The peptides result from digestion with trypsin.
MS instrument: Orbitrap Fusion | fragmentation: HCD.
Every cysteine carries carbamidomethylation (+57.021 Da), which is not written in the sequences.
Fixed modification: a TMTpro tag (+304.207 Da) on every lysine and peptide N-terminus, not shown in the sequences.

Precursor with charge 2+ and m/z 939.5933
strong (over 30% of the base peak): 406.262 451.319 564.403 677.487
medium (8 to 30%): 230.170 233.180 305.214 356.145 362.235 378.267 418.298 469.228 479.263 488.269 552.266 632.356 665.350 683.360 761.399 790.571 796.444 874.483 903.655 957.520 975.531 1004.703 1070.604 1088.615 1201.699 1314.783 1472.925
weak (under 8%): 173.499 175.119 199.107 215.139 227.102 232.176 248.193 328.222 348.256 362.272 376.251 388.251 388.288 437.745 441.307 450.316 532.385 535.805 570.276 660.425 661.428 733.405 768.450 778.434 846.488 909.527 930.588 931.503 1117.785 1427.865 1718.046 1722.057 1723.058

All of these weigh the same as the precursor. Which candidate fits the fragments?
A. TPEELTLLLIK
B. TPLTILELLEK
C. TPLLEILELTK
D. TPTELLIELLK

Best fit: A
Ion matches (b and y): 17 for A, 4 for B, 4 for C and 10 for D.

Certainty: very high
Explained peaks: [(406.262, "b(1)"), (451.319, "y(1)"), (564.403, "y(2)"), (677.487, "y(3)"), (1201.699, "b(8)"), (305.214, "intact tag"), (761.399, "b(4)"), (975.531, "b(6)"), (378.267, "a(1)"), (790.571, "y(4)"), (1088.615, "b(7)"), (356.145, "PEE internal"), (874.483, "b(5)"), (1314.783, "b(9)"), (903.655, "y(5)"), (632.356, "b(3)"), (469.228, "PEEL internal"), (1070.604, "b(7)-H2O"), (683.360, "PEELTL internal"), (957.520, "b(6)-H2O"), (1472.925, "y(10)"), (1004.703, "y(6)"), (227.102, "PE internal"), (570.276, "PEELT internal"), (1427.865, "b(10)"), (328.222, "LTL internal"), (1117.785, "y(7)"), (441.307, "LTLL internal"), (846.488, "a(5)"), (733.405, "a(4)"), (930.588, "prec-H2O 2+"), (215.139, "LT internal"), (199.107, "PE-CO internal")]